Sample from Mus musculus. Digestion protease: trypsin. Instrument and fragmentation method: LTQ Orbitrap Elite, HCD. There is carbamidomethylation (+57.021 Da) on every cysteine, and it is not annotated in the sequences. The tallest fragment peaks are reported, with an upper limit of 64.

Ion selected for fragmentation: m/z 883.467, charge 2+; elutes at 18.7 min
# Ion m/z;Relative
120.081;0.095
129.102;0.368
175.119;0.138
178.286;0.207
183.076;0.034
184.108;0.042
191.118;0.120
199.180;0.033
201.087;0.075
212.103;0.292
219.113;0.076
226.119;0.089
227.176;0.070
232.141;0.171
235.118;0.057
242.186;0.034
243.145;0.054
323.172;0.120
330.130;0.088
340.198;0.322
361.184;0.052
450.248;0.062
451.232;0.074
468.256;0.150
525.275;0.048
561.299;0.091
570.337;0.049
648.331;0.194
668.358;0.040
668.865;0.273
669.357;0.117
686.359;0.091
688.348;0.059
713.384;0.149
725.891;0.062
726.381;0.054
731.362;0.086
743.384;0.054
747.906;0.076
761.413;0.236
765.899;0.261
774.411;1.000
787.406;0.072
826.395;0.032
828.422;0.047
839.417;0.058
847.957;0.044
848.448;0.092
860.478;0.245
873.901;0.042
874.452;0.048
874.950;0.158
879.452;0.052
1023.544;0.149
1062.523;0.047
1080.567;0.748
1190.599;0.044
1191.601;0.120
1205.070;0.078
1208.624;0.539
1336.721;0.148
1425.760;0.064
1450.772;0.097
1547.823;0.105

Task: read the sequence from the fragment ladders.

Neutral mass 1764.919 Da (precursor m/z 883.467, 2+).

We read the y series from the C-terminus, starting from water plus a proton (19.018):
y1 175.119: +156.101 = R
y2 232.141: +57.022 = G
y3 361.184: +129.043 = E
y5 561.299: +200.115 = tentatively L/I + S, or T + V, order unknown
y6 648.331: +87.032 = S
y7 761.413: +113.082 = L/I
y8 860.478: +99.065 = V
y9 1023.544: +163.066 = Y
y10 1080.567: +57.023 = G
y11 1208.624: +128.057 = Q
y12 1336.721: +128.097 = K
y13 1450.772: +114.051 = N
y14 1547.823: +97.051 = P
The whole peptide (MH+) lies 218.10 above the last y ion, matching tentatively A + F, order unknown

The b ions, taken from the N-terminus, build up from a proton (1.007):
b2 219.113: +218.106 = tentatively A + F, order unknown
b? 686.359: +467.246 = an open gap
b? 743.384: +57.025 = G

Sequence with mass gaps: <gap 218.106>PNKQGYVLS<gap 200.115>EGR. I and L are not distinguished.

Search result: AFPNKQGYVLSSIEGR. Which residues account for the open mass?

218.106 = AF (calculated 218.106)
200.115 = SI (calculated 200.116)
Whole peptide: calculated 1764.916 Da, measured 1764.919.

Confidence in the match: firm
Fragment matches: {"imm. F": 120.081, "y1": 175.119, "internal PN-CO": 184.108, "a2": 191.118, "internal PN": 212.103, "b2": 219.113, "y2": 232.141, "internal NK": 243.145, "internal PNK": 340.198, "y3": 361.184, "internal PNKQ": 468.256, "internal PNKQG": 525.275, "y5": 561.299, "y6": 648.331, "b6-H2O": 668.358, "y12++": 668.865, "b6": 686.359, "y13++": 725.891, "b7": 743.384, "y7": 761.413, "y14-NH3++": 765.899, "y14++": 774.411, "b15-H2O++": 787.406, "y15++": 847.957, "y8": 860.478, "precursor-H2O++": 874.452, "precursor-NH3++": 874.950, "y9": 1023.544, "y10": 1080.567, "y11-NH3": 1191.601, "y11": 1208.624, "y12": 1336.721, "y13": 1450.772, "y14": 1547.823}